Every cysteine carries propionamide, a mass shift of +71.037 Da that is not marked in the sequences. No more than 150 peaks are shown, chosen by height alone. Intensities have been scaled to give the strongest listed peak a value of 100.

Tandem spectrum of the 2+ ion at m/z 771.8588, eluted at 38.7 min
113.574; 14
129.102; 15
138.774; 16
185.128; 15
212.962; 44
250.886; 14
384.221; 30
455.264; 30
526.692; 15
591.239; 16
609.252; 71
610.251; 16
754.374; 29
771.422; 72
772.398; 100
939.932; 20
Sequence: ALQAAYGTSAPSM(ox)TSA
Estimated confidence: 0.85
Chemical formula: C64H103N17O25S
Calculated monoisotopic mass: 1541.7032 Da
Mass error: -0.1 ppm
Bonds covered: 4 of 15
From protein: Aldo-keto reductase family 7 member A2 (AKR7A2, A0AAA9S338)
Measured neutral mass: 1541.703 Da
Specificity: one end was not made by the enzyme
Fragment assignments: y6 (609.25), b2 (185.13), b4 (384.22), b5 (455.26), y6-H2O (591.24), y6 iso1 (610.25)

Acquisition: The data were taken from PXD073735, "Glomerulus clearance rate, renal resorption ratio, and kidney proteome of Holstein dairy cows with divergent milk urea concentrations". The biological source of the sample is Bos taurus. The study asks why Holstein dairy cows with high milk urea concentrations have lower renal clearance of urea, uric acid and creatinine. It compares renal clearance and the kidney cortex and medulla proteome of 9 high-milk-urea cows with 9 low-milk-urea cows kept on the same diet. Digestion: trypsin. The mass spectrometer used for acquisition was Q Exactive HF.